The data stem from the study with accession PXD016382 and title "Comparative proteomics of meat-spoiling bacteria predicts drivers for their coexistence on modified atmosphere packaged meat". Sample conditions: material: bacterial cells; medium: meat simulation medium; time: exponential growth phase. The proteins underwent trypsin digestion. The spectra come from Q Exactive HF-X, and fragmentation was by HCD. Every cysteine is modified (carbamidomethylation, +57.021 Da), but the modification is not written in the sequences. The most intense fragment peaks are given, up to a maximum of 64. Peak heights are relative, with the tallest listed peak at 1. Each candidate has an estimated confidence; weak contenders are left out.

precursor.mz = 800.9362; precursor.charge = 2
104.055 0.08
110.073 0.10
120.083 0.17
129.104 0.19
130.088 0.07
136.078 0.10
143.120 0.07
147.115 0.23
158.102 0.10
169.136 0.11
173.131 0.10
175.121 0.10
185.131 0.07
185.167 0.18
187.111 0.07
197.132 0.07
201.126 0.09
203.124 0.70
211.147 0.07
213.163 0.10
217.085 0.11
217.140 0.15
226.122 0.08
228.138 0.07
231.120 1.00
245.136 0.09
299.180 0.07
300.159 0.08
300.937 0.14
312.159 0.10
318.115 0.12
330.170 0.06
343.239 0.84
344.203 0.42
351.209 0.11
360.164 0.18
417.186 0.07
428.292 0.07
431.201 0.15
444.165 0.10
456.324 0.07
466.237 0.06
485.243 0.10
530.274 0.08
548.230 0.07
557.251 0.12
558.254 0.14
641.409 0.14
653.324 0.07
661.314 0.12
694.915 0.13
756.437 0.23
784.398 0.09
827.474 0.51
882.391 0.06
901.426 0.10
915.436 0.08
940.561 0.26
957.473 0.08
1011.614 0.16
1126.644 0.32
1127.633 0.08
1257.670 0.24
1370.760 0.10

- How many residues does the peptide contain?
  Length: 15 residues.

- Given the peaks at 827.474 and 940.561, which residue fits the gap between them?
  With a residue mass of 113.084, leucine or isoleucine (L/I) matches the gap of 113.087.

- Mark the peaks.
    231.120 b(2)
  343.239 y(3)
  203.124 a(2)
  827.474 y(8)
  344.203 b(3)
  940.561 y(9)
  1257.670 y(12)
  756.437 y(7)
  147.115 y(1)
  129.104 y(1)-18
  185.167 internal VI-28
  360.164 internal IMD
  217.140 internal IM-28
  431.201 internal IMDA
  641.409 y(6)
  661.314 b(6)
  318.115 internal MDA
  169.136 internal PV-28
  1370.760 y(13)
  213.163 internal VI
  245.136 internal IM
  300.159 internal DAI
  104.055 immonium M
  130.088 y(1)-17
  197.132 internal PV
  228.138 internal NI
  185.131 internal AI
  211.147 internal IP
  456.324 y(4)

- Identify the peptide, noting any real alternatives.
  MVIMDAIADANIPVK
Reliability: 0.99

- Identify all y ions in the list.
  y1, y3, y4, y6, y7, y8, y9, y12 and y13.

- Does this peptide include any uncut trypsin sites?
  Count: 0.